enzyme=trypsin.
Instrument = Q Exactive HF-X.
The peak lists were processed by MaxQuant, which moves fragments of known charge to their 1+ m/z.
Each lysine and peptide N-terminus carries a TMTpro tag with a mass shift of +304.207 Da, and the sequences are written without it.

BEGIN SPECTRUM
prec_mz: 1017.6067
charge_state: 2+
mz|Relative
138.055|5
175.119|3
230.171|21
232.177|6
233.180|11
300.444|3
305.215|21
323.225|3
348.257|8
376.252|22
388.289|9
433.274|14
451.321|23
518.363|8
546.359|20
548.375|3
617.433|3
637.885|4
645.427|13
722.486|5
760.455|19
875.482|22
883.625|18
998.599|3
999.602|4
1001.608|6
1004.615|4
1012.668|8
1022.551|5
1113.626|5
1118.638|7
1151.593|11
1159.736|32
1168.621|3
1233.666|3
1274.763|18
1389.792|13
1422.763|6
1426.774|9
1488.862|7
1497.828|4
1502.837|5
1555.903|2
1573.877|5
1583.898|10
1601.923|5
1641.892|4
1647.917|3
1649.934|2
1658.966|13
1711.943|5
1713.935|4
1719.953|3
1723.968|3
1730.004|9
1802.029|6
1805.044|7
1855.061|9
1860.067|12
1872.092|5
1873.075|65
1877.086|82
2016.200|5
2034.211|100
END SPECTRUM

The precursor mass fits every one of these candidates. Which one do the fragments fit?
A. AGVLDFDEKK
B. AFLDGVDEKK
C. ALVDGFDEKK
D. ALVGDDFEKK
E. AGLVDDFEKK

E

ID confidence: near certain
Ion assignments:
2034.211 parent
1159.736 y4
451.321 y1
875.482 b6
376.252 b1
305.215 cleaved tag
546.359 b3
760.455 b5
1274.763 y5
883.625 y2
433.274 b2
1658.966 y9
1389.792 y6
645.427 b4
1151.593 b8
1583.898 b9
1012.668 y3
518.363 a3
348.257 a1
1488.862 y7
1022.551 b7
637.885 y5++
617.433 a4
1555.903 a9